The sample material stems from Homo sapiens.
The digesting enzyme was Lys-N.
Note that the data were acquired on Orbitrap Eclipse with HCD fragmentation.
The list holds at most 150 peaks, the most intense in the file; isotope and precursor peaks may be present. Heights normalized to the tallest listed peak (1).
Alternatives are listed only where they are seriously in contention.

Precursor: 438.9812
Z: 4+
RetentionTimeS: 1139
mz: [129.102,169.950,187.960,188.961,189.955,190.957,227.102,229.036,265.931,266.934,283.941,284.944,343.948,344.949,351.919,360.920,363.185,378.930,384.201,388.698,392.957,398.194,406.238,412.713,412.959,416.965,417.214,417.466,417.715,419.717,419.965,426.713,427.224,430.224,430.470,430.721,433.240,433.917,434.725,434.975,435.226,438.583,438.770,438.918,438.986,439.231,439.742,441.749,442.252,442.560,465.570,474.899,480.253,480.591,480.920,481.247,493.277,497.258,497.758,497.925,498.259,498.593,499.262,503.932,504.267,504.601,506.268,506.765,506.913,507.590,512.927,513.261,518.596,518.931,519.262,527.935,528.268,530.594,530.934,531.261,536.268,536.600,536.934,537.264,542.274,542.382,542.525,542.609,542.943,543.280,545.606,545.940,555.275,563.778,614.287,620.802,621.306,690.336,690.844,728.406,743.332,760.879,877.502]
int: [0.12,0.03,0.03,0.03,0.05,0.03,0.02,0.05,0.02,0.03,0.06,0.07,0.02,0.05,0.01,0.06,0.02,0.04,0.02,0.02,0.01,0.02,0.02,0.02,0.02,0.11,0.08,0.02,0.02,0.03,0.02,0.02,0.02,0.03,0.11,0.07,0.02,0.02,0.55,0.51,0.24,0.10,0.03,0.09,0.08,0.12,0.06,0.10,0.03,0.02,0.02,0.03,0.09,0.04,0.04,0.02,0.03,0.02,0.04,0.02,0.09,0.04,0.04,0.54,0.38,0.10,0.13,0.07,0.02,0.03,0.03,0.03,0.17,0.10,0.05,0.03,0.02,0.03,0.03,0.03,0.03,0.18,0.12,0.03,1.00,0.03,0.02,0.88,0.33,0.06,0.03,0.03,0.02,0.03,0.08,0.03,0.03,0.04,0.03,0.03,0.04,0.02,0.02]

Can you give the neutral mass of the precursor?
1751.896 Da = 4 × (m/z − 1.00728).

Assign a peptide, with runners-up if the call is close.
KDLRNDEHTRRELA (prob. 0.99)

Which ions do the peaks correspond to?
b2-17 at 227.102, b6-17(2+) at 363.185, parent-17(4+) at 434.725, parent-17(4+) M+1 at 434.975, parent-17(4+) M+2 at 435.226, y7(2+) at 441.749, int(RRE) at 442.252, y8-18(2+) at 497.258, y8-17(2+) at 497.758, int(DLRN) at 499.262, y12(3+) at 503.932, y12(3+) M+1 at 504.267, y12(3+) M+2 at 504.601, y8(2+) at 506.268, y8(2+) M+1 at 506.765, y13(3+) at 542.274, y13(3+) M+1 at 542.609, y13(3+) M+2 at 542.943, y13(3+) M+3 at 543.280, y9(2+) at 563.778, y10(2+) at 620.802, y10(2+) M+1 at 621.306, y11-17(2+) at 690.336, y6-17 at 728.406

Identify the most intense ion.
m/z 542.274, ion y13(3+), the last 13 residues (DLRNDEHTRRELA), charge 3+.

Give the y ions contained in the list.
y7, y8, y9, y10, y12 and y13.

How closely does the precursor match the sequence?
Compared with the calculated m/z (438.9829), the error amounts to -4.0 ppm.